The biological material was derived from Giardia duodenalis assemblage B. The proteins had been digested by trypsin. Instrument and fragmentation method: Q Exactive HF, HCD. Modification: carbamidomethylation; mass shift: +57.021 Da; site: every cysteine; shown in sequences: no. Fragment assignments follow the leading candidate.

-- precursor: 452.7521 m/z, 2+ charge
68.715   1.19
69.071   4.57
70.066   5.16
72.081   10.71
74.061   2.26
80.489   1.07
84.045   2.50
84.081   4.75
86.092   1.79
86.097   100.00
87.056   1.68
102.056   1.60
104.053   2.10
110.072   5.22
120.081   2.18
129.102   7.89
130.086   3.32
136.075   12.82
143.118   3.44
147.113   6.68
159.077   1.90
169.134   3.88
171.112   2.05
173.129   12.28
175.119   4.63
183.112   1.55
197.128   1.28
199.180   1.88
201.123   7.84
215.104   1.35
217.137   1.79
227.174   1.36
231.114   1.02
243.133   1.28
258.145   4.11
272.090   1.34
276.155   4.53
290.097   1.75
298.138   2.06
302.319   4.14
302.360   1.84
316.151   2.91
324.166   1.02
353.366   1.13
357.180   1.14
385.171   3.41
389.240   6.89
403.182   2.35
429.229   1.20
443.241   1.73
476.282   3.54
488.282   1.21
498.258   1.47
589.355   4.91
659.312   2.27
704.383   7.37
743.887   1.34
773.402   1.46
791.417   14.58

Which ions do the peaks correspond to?
147.113: y1, 276.155: y2, 389.240: y3, 589.355: y5, 704.383: y6, 791.417: y7, 201.123: b2, 316.151: b3, 403.182: b4, 129.102: y1-H2O, 130.086: y1-NH3, 258.145: y2-H2O, 773.402: y7-H2O, 183.112: b2-H2O, 298.138: b3-H2O, 385.171: b4-H2O, 498.258: b5-H2O, 173.129: a2, 199.180: internal-IL-CO, 227.174: internal-IL, 243.133: internal-LE, 272.090: internal-SDS-H2O, 290.097: internal-SDS, 84.045: imm. E-H2O, 84.081: imm. K-NH3, 86.097: imm. L/I, 102.056: imm. E

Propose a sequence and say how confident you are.
ISDSILEK (99%)